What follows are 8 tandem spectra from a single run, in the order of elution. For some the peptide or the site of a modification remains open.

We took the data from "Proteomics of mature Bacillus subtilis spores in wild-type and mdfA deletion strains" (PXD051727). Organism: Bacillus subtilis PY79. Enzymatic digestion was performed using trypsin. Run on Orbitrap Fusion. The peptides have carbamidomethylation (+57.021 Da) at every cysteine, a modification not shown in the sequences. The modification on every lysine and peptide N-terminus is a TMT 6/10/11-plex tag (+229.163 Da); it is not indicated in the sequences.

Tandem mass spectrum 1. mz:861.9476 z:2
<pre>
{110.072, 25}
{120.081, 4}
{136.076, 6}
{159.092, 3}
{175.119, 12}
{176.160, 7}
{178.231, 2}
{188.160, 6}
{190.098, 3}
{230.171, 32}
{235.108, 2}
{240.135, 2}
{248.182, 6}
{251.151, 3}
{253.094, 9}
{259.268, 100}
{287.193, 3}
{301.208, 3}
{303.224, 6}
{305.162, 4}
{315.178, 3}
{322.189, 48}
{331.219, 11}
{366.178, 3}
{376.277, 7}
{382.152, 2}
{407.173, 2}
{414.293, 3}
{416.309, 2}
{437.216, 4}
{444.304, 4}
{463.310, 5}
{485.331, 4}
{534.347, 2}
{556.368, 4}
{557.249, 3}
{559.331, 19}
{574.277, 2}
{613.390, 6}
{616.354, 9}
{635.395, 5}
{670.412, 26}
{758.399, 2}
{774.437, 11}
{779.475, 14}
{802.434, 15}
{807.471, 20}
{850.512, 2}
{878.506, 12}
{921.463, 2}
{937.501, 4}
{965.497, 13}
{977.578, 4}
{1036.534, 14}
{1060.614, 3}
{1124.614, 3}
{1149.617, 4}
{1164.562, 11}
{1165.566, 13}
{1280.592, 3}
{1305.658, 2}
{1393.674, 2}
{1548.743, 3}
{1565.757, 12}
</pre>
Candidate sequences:
#1 TLDGWYALHDFR (confidence 0.99)
Elemental formula: C78[13C]4H116N19[15N]O21; Matched intensity: 50%; Bond coverage: 11 of 11
Assigned peaks:
<pre>
{110.072, 25} (immonium H)
{120.081, 4} (immonium F)
{136.076, 6} (immonium Y)
{159.092, 3} (immonium W)
{175.119, 12} (y1)
{176.160, 7} (?)
{178.231, 2} (?)
{188.160, 6} (?)
{190.098, 3} (?)
{230.171, 32} (intact tag)
{235.108, 2} (?)
{240.135, 2} (?)
{248.182, 6} (?)
{251.151, 3} (?)
{253.094, 9} (?)
{259.268, 100} (?)
{287.193, 3} (?)
{301.208, 3} (?)
{303.224, 6} (a1)
{305.162, 4} (y2-NH3)
{315.178, 3} (?)
{322.189, 48} (y2)
{331.219, 11} (b1)
{366.178, 3} (internal-LHD)
{376.277, 7} (?)
{382.152, 2} (?)
{407.173, 2} (internal-GWY)
{414.293, 3} (?)
{416.309, 2} (a2)
{437.216, 4} (y3)
{444.304, 4} (b2)
{463.310, 5} (?)
{485.331, 4} (?)
{534.347, 2} (?)
{556.368, 4} (?)
{557.249, 3} (y4-NH3)
{559.331, 19} (b3)
{574.277, 2} (y4)
{613.390, 6} (?)
{616.354, 9} (b4)
{635.395, 5} (?)
{670.412, 26} (?)
{758.399, 2} (y6)
{774.437, 11} (a5)
{779.475, 14} (?)
{802.434, 15} (b5)
{807.471, 20} (?)
{850.512, 2} (?)
{878.506, 12} (?)
{921.463, 2} (y7)
{937.501, 4} (a6)
{965.497, 13} (b6)
{977.578, 4} (?)
{1036.534, 14} (b7)
{1060.614, 3} (?)
{1124.614, 3} (?)
{1149.617, 4} (b8)
{1164.562, 11} (y9)
{1165.566, 13} (y9 M+1)
{1280.592, 3} (?)
{1305.658, 2} (?)
{1393.674, 2} (?)
{1548.743, 3} (?)
{1565.757, 12} (?)
</pre>
Apparently also in the isolation window: ALAAGGHAVM(ox)LGSLLAGTSESPGETEIYQGRR (4+), giving b2 = 414.293 | b3 = 485.331 | b4 = 556.368 | b5 = 613.390 | b6 = 670.412 | b7 = 807.471 | b8 = 878.506 | b9 = 977.578 | b10 = 1124.614 | y11 = 1305.658

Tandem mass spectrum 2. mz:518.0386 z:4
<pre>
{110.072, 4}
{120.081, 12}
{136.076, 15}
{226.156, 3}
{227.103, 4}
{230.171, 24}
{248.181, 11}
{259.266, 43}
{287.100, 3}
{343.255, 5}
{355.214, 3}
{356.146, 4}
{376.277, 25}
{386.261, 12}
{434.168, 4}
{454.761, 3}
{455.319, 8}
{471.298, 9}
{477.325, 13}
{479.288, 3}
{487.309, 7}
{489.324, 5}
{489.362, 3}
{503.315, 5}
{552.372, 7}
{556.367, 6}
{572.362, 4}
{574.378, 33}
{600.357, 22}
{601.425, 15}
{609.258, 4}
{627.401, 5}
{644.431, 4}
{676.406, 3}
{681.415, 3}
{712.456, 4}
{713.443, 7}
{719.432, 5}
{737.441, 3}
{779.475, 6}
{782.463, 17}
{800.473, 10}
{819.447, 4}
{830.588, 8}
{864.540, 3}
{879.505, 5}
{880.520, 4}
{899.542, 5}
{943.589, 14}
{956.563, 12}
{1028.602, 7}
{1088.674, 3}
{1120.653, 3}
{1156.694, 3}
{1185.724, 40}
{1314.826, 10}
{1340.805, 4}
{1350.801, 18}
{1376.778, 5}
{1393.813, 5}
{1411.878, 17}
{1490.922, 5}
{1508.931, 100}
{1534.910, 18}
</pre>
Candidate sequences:
#1 LEQLSVFGNDYPTK (confidence 0.99)
Elemental formula: C89[13C]8H151N19[15N]2O28; Matched intensity: 32%; Bond coverage: 9 of 13
Assigned peaks:
<pre>
{110.072, 4} (?)
{120.081, 12} (immonium F)
{136.076, 15} (immonium Y)
{226.156, 3} (?)
{227.103, 4} (?)
{230.171, 24} (intact tag)
{248.181, 11} (?)
{259.266, 43} (?)
{287.100, 3} (internal-GND)
{343.255, 5} (b1)
{355.214, 3} (?)
{356.146, 4} (?)
{376.277, 25} (y1)
{386.261, 12} (?)
{434.168, 4} (internal-FGND)
{454.761, 3} (?)
{455.319, 8} (?)
{471.298, 9} (?)
{477.325, 13} (y2)
{479.288, 3} (?)
{487.309, 7} (?)
{489.324, 5} (?)
{489.362, 3} (?)
{503.315, 5} (?)
{552.372, 7} (?)
{556.367, 6} (y3-H2O)
{572.362, 4} (a3)
{574.378, 33} (y3)
{600.357, 22} (b3)
{601.425, 15} (?)
{609.258, 4} (?)
{627.401, 5} (?)
{644.431, 4} (?)
{676.406, 3} (?)
{681.415, 3} (?)
{712.456, 4} (?)
{713.443, 7} (b4)
{719.432, 5} (y4-H2O)
{737.441, 3} (y4)
{779.475, 6} (?)
{782.463, 17} (b5-H2O)
{800.473, 10} (b5)
{819.447, 4} (?)
{830.588, 8} (?)
{864.540, 3} (?)
{879.505, 5} (?)
{880.520, 4} (?)
{899.542, 5} (b6)
{943.589, 14} (?)
{956.563, 12} (?)
{1028.602, 7} (b7-H2O)
{1088.674, 3} (?)
{1120.653, 3} (?)
{1156.694, 3} (?)
{1185.724, 40} (?)
{1314.826, 10} (?)
{1340.805, 4} (?)
{1350.801, 18} (?)
{1376.778, 5} (?)
{1393.813, 5} (?)
{1411.878, 17} (?)
{1490.922, 5} (?)
{1508.931, 100} (?)
{1534.910, 18} (?)
</pre>

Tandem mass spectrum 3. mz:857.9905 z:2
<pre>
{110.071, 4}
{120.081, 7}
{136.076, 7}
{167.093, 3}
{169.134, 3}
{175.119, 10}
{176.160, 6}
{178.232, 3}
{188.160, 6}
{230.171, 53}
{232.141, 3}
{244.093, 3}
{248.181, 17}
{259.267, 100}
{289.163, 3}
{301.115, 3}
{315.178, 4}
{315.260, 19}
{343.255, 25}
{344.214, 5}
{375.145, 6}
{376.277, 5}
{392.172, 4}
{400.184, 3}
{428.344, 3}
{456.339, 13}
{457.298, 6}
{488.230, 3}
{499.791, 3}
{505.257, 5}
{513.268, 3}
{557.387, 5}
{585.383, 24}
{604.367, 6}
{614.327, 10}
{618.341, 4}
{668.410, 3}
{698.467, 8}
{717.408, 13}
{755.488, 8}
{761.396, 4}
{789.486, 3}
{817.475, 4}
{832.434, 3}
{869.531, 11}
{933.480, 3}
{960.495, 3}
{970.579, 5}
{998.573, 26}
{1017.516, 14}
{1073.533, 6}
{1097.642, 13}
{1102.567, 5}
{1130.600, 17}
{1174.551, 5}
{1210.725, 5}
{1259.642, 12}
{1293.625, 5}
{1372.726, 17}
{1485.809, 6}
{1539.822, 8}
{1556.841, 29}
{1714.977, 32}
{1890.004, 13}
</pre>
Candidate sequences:
#1 LLELGNEVIICGR (confidence 0.60)
#2 LLEIGNEVIICGR (confidence 0.35)
Mass alone cannot separate the I and L versions.
Assigned peaks for the first candidate:
<pre>
{110.071, 4} (?)
{120.081, 7} (?)
{136.076, 7} (?)
{167.093, 3} (?)
{169.134, 3} (?)
{175.119, 10} (y1)
{176.160, 6} (?)
{178.232, 3} (?)
{188.160, 6} (?)
{230.171, 53} (intact tag)
{232.141, 3} (y2)
{244.093, 3} (internal-NE)
{248.181, 17} (?)
{259.267, 100} (?)
{289.163, 3} (?)
{301.115, 3} (internal-GNE)
{315.178, 4} (?)
{315.260, 19} (a1)
{343.255, 25} (b1)
{344.214, 5} (?)
{375.145, 6} (y3-NH3)
{376.277, 5} (?)
{392.172, 4} (y3)
{400.184, 3} (internal-GNEV)
{428.344, 3} (a2)
{456.339, 13} (b2)
{457.298, 6} (?)
{488.230, 3} (y4-NH3)
{499.791, 3} (?)
{505.257, 5} (y4)
{513.268, 3} (?)
{557.387, 5} (a3)
{585.383, 24} (b3)
{604.367, 6} (?)
{614.327, 10} (?)
{618.341, 4} (y5)
{668.410, 3} (?)
{698.467, 8} (b4)
{717.408, 13} (y6)
{755.488, 8} (b5)
{761.396, 4} (?)
{789.486, 3} (?)
{817.475, 4} (?)
{832.434, 3} (?)
{869.531, 11} (b6)
{933.480, 3} (?)
{960.495, 3} (y8)
{970.579, 5} (a7)
{998.573, 26} (b7)
{1017.516, 14} (y9)
{1073.533, 6} (?)
{1097.642, 13} (b8)
{1102.567, 5} (?)
{1130.600, 17} (y10)
{1174.551, 5} (?)
{1210.725, 5} (b9)
{1259.642, 12} (y11)
{1293.625, 5} (?)
{1372.726, 17} (y12)
{1485.809, 6} (?)
{1539.822, 8} (?)
{1556.841, 29} (?)
{1714.977, 32} (precursor)
{1890.004, 13} (?)
</pre>

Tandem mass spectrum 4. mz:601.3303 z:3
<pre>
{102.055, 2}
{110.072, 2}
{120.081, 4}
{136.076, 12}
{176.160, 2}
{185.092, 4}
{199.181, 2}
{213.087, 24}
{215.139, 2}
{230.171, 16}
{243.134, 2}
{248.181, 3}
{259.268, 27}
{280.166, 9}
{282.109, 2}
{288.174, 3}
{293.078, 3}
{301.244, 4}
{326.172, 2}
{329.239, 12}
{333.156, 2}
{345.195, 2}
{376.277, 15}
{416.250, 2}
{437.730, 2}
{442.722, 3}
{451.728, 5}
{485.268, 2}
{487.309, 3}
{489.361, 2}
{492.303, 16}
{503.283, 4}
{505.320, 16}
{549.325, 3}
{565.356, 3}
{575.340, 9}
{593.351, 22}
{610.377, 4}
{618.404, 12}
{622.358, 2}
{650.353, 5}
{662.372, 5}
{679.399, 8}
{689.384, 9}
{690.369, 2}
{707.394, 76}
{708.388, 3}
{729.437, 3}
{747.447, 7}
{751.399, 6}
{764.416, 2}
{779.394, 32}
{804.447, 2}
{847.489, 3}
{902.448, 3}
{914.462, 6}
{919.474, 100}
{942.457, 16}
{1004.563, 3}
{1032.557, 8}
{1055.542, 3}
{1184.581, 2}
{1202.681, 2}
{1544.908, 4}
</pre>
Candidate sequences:
#1 WSFEYLELEK (confidence 0.99)
Elemental formula: C81[13C]8H130N14[15N]2O23; Matched intensity: 30%; Bond coverage: 9 of 9
Assigned peaks:
<pre>
{102.055, 2} (immonium E)
{110.072, 2} (?)
{120.081, 4} (immonium F)
{136.076, 12} (immonium Y)
{176.160, 2} (?)
{185.092, 4} (?)
{199.181, 2} (?)
{213.087, 24} (?)
{215.139, 2} (?)
{230.171, 16} (intact tag)
{243.134, 2} (?)
{248.181, 3} (?)
{259.268, 27} (?)
{280.166, 9} (?)
{282.109, 2} (?)
{288.174, 3} (?)
{293.078, 3} (?)
{301.244, 4} (?)
{326.172, 2} (?)
{329.239, 12} (?)
{333.156, 2} (?)
{345.195, 2} (?)
{376.277, 15} (y1)
{416.250, 2} (b1)
{437.730, 2} (?)
{442.722, 3} (?)
{451.728, 5} (?)
{485.268, 2} (b2-H2O)
{487.309, 3} (y2-H2O)
{489.361, 2} (?)
{492.303, 16} (?)
{503.283, 4} (b2)
{505.320, 16} (y2)
{549.325, 3} (?)
{565.356, 3} (?)
{575.340, 9} (?)
{593.351, 22} (?)
{610.377, 4} (?)
{618.404, 12} (y3)
{622.358, 2} (a3)
{650.353, 5} (b3)
{662.372, 5} (?)
{679.399, 8} (?)
{689.384, 9} (?)
{690.369, 2} (?)
{707.394, 76} (?)
{708.388, 3} (?)
{729.437, 3} (y4-H2O)
{747.447, 7} (y4)
{751.399, 6} (a4)
{764.416, 2} (?)
{779.394, 32} (b4)
{804.447, 2} (?)
{847.489, 3} (?)
{902.448, 3} (?)
{914.462, 6} (a5)
{919.474, 100} (?)
{942.457, 16} (b5)
{1004.563, 3} (?)
{1032.557, 8} (?)
{1055.542, 3} (b6)
{1184.581, 2} (b7)
{1202.681, 2} (?)
{1544.908, 4} (?)
</pre>

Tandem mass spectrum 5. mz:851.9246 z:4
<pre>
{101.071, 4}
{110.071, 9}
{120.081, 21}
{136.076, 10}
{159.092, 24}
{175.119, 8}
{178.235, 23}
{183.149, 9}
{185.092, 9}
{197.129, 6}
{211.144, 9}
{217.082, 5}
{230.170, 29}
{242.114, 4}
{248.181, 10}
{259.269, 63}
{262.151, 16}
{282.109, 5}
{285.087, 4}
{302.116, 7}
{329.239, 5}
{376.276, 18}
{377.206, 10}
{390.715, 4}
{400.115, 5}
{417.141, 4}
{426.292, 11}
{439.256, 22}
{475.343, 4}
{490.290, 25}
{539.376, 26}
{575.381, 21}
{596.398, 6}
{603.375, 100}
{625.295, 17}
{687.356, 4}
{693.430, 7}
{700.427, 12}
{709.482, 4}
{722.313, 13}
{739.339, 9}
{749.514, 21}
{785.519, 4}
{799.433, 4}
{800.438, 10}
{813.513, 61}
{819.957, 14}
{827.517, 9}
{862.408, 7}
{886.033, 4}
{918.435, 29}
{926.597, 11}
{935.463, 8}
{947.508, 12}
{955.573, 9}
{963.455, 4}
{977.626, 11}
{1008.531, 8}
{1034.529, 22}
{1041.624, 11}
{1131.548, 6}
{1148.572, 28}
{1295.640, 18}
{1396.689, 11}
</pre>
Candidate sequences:
#1 M(ox)IIPLLDTTGVWDDETFNVM(ox)LNAYESR (confidence 0.90)
Elemental formula: C148[13C]4H235N34[15N]O49S2; Matched intensity: 63%; Bond coverage: 11 of 26
Assigned peaks:
<pre>
{101.071, 4} (?)
{110.071, 9} (?)
{120.081, 21} (immonium F)
{136.076, 10} (immonium Y)
{159.092, 24} (immonium W)
{175.119, 8} (y1)
{178.235, 23} (?)
{183.149, 9} (?)
{185.092, 9} (?)
{197.129, 6} (?)
{211.144, 9} (?)
{217.082, 5} (?)
{230.170, 29} (intact tag)
{242.114, 4} (?)
{248.181, 10} (?)
{259.269, 63} (?)
{262.151, 16} (y2)
{282.109, 5} (?)
{285.087, 4} (?)
{302.116, 7} (?)
{329.239, 5} (?)
{376.276, 18} (?)
{377.206, 10} (b1)
{390.715, 4} (?)
{400.115, 5} (?)
{417.141, 4} (internal-WDD)
{426.292, 11} (b2-CH4SO)
{439.256, 22} (internal-PLLD)
{475.343, 4} (?)
{490.290, 25} (b2)
{539.376, 26} (b3-CH4SO)
{575.381, 21} (a3)
{596.398, 6} (?)
{603.375, 100} (b3)
{625.295, 17} (y5)
{687.356, 4} (?)
{693.430, 7} (?)
{700.427, 12} (b4)
{709.482, 4} (?)
{722.313, 13} (y6-NH3)
{739.339, 9} (y6)
{749.514, 21} (b5-CH4SO)
{785.519, 4} (a5)
{799.433, 4} (?)
{800.438, 10} (?)
{813.513, 61} (b5)
{819.957, 14} (?)
{827.517, 9} (?)
{862.408, 7} (?)
{886.033, 4} (?)
{918.435, 29} (?)
{926.597, 11} (b6)
{935.463, 8} (y8-CH4SO)
{947.508, 12} (?)
{955.573, 9} (?)
{963.455, 4} (?)
{977.626, 11} (b7-CH4SO)
{1008.531, 8} (?)
{1034.529, 22} (y9-CH4SO)
{1041.624, 11} (b7)
{1131.548, 6} (?)
{1148.572, 28} (y10-CH4SO)
{1295.640, 18} (y11-CH4SO)
{1396.689, 11} (y12-CH4SO)
</pre>

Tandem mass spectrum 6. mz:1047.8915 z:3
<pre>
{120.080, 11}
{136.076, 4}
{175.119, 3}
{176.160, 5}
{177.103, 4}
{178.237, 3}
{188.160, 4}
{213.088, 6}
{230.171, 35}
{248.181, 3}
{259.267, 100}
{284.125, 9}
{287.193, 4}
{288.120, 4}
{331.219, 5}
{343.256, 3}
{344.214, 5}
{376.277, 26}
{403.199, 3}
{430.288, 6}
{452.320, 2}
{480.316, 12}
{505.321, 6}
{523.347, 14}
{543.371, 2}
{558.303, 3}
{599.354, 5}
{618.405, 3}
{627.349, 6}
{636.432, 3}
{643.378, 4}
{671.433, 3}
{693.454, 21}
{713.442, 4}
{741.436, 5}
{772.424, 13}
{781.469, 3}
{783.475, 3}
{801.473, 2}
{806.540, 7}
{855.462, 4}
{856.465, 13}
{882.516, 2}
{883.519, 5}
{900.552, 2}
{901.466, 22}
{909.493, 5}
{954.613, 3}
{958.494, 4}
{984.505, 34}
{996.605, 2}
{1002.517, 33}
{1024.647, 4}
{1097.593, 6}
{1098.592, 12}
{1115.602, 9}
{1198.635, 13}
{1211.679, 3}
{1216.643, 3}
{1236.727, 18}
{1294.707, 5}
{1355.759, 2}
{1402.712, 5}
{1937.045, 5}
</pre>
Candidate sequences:
#1 LHYEETITEGFENIPDAFLGLFK (confidence 0.99)
Elemental formula: C142[13C]8H223N29[15N]2O42; Matched intensity: 56%; Bond coverage: 16 of 22
Assigned peaks:
<pre>
{120.080, 11} (immonium F)
{136.076, 4} (immonium Y)
{175.119, 3} (?)
{176.160, 5} (?)
{177.103, 4} (?)
{178.237, 3} (?)
{188.160, 4} (?)
{213.088, 6} (internal-PD)
{230.171, 35} (intact tag)
{248.181, 3} (?)
{259.267, 100} (?)
{284.125, 9} (internal-PDA)
{287.193, 4} (?)
{288.120, 4} (internal-TEG)
{331.219, 5} (?)
{343.256, 3} (b1)
{344.214, 5} (?)
{376.277, 26} (y1)
{403.199, 3} (?)
{430.288, 6} (?)
{452.320, 2} (a2)
{480.316, 12} (b2)
{505.321, 6} (?)
{523.347, 14} (y2)
{543.371, 2} (?)
{558.303, 3} (b7^2+)
{599.354, 5} (?)
{618.405, 3} (?)
{627.349, 6} (?)
{636.432, 3} (y3)
{643.378, 4} (b3)
{671.433, 3} (?)
{693.454, 21} (y4)
{713.442, 4} (?)
{741.436, 5} (?)
{772.424, 13} (b4)
{781.469, 3} (?)
{783.475, 3} (?)
{801.473, 2} (?)
{806.540, 7} (y5)
{855.462, 4} (?)
{856.465, 13} (?)
{882.516, 2} (?)
{883.519, 5} (?)
{900.552, 2} (?)
{901.466, 22} (b5)
{909.493, 5} (?)
{954.613, 3} (?)
{958.494, 4} (?)
{984.505, 34} (b6-H2O)
{996.605, 2} (?)
{1002.517, 33} (b6)
{1024.647, 4} (y7)
{1097.593, 6} (b7-H2O)
{1098.592, 12} (?)
{1115.602, 9} (b7)
{1198.635, 13} (b8-H2O)
{1211.679, 3} (?)
{1216.643, 3} (b8)
{1236.727, 18} (y9)
{1294.707, 5} (?)
{1355.759, 2} (?)
{1402.712, 5} (b10)
{1937.045, 5} (?)
</pre>
Apparently also in the isolation window: GGPWLDELITYIEK (2+), giving b2 = 344.214 | y2 = 505.321 | y3 = 618.405 | b4 = 627.349 | y4 = 781.469 | b6 = 855.462 | y5 = 882.516

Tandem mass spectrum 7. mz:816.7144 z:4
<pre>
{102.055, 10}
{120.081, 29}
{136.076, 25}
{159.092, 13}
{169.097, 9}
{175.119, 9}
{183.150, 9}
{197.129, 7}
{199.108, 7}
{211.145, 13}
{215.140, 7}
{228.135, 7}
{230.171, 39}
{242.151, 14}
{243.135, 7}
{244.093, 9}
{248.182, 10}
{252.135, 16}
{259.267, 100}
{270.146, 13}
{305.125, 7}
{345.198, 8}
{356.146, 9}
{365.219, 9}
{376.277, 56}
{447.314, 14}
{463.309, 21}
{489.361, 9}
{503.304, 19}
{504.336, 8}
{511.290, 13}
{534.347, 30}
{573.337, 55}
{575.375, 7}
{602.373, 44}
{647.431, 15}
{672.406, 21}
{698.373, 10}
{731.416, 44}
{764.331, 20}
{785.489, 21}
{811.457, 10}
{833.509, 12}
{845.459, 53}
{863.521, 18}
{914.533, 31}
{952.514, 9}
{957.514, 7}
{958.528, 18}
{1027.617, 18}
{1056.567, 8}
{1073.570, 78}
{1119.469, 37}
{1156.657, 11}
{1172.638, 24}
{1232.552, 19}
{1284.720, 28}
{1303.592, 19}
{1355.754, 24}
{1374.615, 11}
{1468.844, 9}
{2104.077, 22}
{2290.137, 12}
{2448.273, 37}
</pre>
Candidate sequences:
#1 ATTVENLDVIPATIQLAGAEIELVPTISR (confidence 0.99)
Elemental formula: C142[13C]4H248N35[15N]O47; Matched intensity: 45%; Bond coverage: 16 of 28
Assigned peaks:
<pre>
{102.055, 10} (immonium E)
{120.081, 29} (?)
{136.076, 25} (?)
{159.092, 13} (?)
{169.097, 9} (?)
{175.119, 9} (y1)
{183.150, 9} (?)
{197.129, 7} (?)
{199.108, 7} (?)
{211.145, 13} (?)
{215.140, 7} (?)
{228.135, 7} (?)
{230.171, 39} (intact tag)
{242.151, 14} (internal-LAG)
{243.135, 7} (?)
{244.093, 9} (?)
{248.182, 10} (?)
{252.135, 16} (internal-PAT-H2O)
{259.267, 100} (?)
{270.146, 13} (internal-PAT)
{305.125, 7} (?)
{345.198, 8} (?)
{356.146, 9} (?)
{365.219, 9} (?)
{376.277, 56} (?)
{447.314, 14} (?)
{463.309, 21} (?)
{489.361, 9} (?)
{503.304, 19} (b3)
{504.336, 8} (?)
{511.290, 13} (internal-PATIQ)
{534.347, 30} (?)
{573.337, 55} (y5)
{575.375, 7} (?)
{602.373, 44} (b4)
{647.431, 15} (?)
{672.406, 21} (y6)
{698.373, 10} (?)
{731.416, 44} (b5)
{764.331, 20} (?)
{785.489, 21} (y7)
{811.457, 10} (?)
{833.509, 12} (?)
{845.459, 53} (b6)
{863.521, 18} (?)
{914.533, 31} (y8)
{952.514, 9} (?)
{957.514, 7} (?)
{958.528, 18} (?)
{1027.617, 18} (y9)
{1056.567, 8} (?)
{1073.570, 78} (b8)
{1119.469, 37} (?)
{1156.657, 11} (y10)
{1172.638, 24} (b9)
{1232.552, 19} (?)
{1284.720, 28} (y12)
{1303.592, 19} (?)
{1355.754, 24} (y13)
{1374.615, 11} (?)
{1468.844, 9} (y14)
{2104.077, 22} (?)
{2290.137, 12} (?)
{2448.273, 37} (?)
</pre>

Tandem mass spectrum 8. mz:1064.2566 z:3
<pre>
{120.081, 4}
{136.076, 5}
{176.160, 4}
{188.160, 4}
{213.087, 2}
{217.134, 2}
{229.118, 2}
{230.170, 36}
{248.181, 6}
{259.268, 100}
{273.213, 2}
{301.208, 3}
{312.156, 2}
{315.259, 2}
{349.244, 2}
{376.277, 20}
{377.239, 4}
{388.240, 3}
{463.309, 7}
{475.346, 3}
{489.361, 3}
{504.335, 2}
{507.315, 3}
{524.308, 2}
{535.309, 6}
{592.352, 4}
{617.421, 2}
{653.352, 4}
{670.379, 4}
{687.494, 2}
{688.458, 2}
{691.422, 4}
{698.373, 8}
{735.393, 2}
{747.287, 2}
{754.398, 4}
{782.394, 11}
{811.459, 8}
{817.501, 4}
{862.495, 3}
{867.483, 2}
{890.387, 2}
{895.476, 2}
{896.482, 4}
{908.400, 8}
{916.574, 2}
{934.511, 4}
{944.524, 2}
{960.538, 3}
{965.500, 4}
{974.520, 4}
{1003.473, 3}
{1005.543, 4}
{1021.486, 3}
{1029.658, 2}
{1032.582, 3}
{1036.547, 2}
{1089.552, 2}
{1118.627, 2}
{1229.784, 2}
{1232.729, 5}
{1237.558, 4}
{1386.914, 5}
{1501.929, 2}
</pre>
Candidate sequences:
#1 ASFYLYNTEEEIDKLVEALQK (confidence 0.99)
Elemental formula: C138[13C]12H235N28[15N]3O44; Matched intensity: 34%; Bond coverage: 15 of 20
Assigned peaks:
<pre>
{120.081, 4} (immonium F)
{136.076, 5} (immonium Y)
{176.160, 4} (?)
{188.160, 4} (?)
{213.087, 2} (?)
{217.134, 2} (?)
{229.118, 2} (?)
{230.170, 36} (intact tag)
{248.181, 6} (?)
{259.268, 100} (?)
{273.213, 2} (a1)
{301.208, 3} (b1)
{312.156, 2} (?)
{315.259, 2} (?)
{349.244, 2} (?)
{376.277, 20} (y1)
{377.239, 4} (?)
{388.240, 3} (b2)
{463.309, 7} (?)
{475.346, 3} (?)
{489.361, 3} (?)
{504.335, 2} (y2)
{507.315, 3} (a3)
{524.308, 2} (?)
{535.309, 6} (b3)
{592.352, 4} (?)
{617.421, 2} (y3)
{653.352, 4} (?)
{670.379, 4} (a4)
{687.494, 2} (?)
{688.458, 2} (y4)
{691.422, 4} (?)
{698.373, 8} (b4)
{735.393, 2} (?)
{747.287, 2} (?)
{754.398, 4} (?)
{782.394, 11} (?)
{811.459, 8} (b5)
{817.501, 4} (y5)
{862.495, 3} (?)
{867.483, 2} (?)
{890.387, 2} (?)
{895.476, 2} (?)
{896.482, 4} (?)
{908.400, 8} (?)
{916.574, 2} (y6)
{934.511, 4} (?)
{944.524, 2} (?)
{960.538, 3} (?)
{965.500, 4} (?)
{974.520, 4} (b6)
{1003.473, 3} (?)
{1005.543, 4} (?)
{1021.486, 3} (?)
{1029.658, 2} (y7)
{1032.582, 3} (?)
{1036.547, 2} (?)
{1089.552, 2} (?)
{1118.627, 2} (?)
{1229.784, 2} (?)
{1232.729, 5} (?)
{1237.558, 4} (?)
{1386.914, 5} (y8)
{1501.929, 2} (y9)
</pre>